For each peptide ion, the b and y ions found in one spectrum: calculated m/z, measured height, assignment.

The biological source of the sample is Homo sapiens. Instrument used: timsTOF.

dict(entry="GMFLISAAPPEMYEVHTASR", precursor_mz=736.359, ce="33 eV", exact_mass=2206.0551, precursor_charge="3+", moz=np.array([336.1376, 434.2358, 449.2217, 562.3058, 660.3061, 670.3631, 708.8325, 744.3510, 791.4120, 799.4057, 823.3856, 879.9276, 937.9444, 962.4690, 1093.5095, 1319.6049, 1416.6576]), ab=np.array([684, 309, 890, 507, 809, 478, 721, 574, 375, 654, 838, 1000, 515, 647, 221, 302, 221]), annotation=["b3", "y4", "b4", "b5", "y11++", "y6", "y12++", "y13++", "b8", "y7", "y15++", "y16++", "b17++", "y8", "y9", "y11", "y12"])

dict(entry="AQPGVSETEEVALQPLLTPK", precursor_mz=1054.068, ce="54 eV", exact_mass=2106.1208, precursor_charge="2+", moz=np.array([244.1656, 354.1772, 453.2456, 668.4341, 796.4927, 899.4105, 909.5768, 980.6139, 1079.6823, 1208.7249]), ab=np.array([610, 1000, 709, 426, 284, 71, 170, 454, 333, 85]), annotation=["y2", "b4", "b5", "y6", "y7", "b9", "y8", "y9", "y10", "y11"])

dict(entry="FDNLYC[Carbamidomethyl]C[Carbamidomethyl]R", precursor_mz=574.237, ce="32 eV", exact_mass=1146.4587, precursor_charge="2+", moz=np.array([263.1026, 335.1496, 377.1456, 490.2296, 495.1802, 653.2930, 658.2436, 771.3276, 885.3705, 1000.3975]), ab=np.array([114, 104, 120, 120, 92, 17, 1000, 366, 255, 141]), annotation=["b2", "y2", "b3", "b4", "y3", "b5", "y4", "y5", "y6", "y7"])